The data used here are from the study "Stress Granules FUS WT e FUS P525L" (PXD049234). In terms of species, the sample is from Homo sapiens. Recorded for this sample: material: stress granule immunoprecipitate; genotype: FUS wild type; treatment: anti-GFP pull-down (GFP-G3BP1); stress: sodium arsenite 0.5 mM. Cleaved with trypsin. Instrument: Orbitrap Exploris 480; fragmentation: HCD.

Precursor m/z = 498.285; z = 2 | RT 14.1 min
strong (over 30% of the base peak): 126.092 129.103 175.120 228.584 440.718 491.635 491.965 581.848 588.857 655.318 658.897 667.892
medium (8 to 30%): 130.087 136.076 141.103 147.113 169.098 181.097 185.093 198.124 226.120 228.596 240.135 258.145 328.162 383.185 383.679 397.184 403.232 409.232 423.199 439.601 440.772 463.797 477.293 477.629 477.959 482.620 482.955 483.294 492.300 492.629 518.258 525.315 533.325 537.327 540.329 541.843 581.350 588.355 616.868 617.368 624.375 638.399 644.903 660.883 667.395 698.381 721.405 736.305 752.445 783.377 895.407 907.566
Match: DKNLHLQK, fairly confident, 90%
Matched intensity: 16%
Bond coverage: 6 of 7
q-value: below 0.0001
Protein's organism: Homo sapiens
Observed mass: 994.555 Da
Order not shown by the fragments: H5-L6
Matched peaks: y1 147.113 | y4 525.315 | y5 638.399 | y6 752.445 | y7++ 440.772 | b6 721.405 | y1-H2O 129.103 | y1-NH3 130.087 | y2-NH3 258.145 | b2-H2O 226.120